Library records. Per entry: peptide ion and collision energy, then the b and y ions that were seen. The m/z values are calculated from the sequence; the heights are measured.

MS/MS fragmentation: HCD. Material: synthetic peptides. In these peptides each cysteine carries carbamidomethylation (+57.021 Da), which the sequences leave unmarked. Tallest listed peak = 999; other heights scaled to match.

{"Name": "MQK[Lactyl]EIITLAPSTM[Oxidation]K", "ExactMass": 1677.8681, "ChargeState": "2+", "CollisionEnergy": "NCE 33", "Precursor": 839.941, "mz": [1284.687, 1219.660, 763.402, 650.318, 642.847, 610.334, 589.265, 579.281, 515.286, 460.222, 395.196, 294.148, 260.106, 147.113], "intensity": [781, 781, 112, 303, 238, 72, 222, 999, 785, 272, 190, 250, 142, 358], "ion": ["b11", "y11", "y7", "y6", "b11++", "y11++", "b4", "y5", "b8++", "b3", "y3", "y2", "b2", "y1"]}

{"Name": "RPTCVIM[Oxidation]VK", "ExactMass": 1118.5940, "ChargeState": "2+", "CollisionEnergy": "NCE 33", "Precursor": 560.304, "mz": [506.301, 393.217, 246.181, 147.113], "intensity": [111, 252, 402, 999], "ion": ["y4", "y3", "y2", "y1"]}

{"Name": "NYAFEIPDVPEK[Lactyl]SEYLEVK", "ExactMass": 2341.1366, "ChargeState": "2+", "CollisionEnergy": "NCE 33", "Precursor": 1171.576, "mz": [1717.889, 1604.805, 1507.753, 1392.726, 1293.657, 1067.562, 1049.494, 867.446, 780.414, 738.356, 738.346, 651.371, 647.332, 625.262, 496.219, 488.308, 349.151, 278.114, 246.181, 147.113], "intensity": [61, 990, 76, 208, 633, 111, 132, 153, 65, 149, 149, 100, 74, 313, 177, 63, 999, 899, 55, 65], "ion": ["y14", "y13", "y12", "y11", "y10", "y8", "b9", "y7", "y6", "b12++", "b6", "y5", "y10++", "b5", "b4", "y4", "b3", "b2", "y2", "y1"]}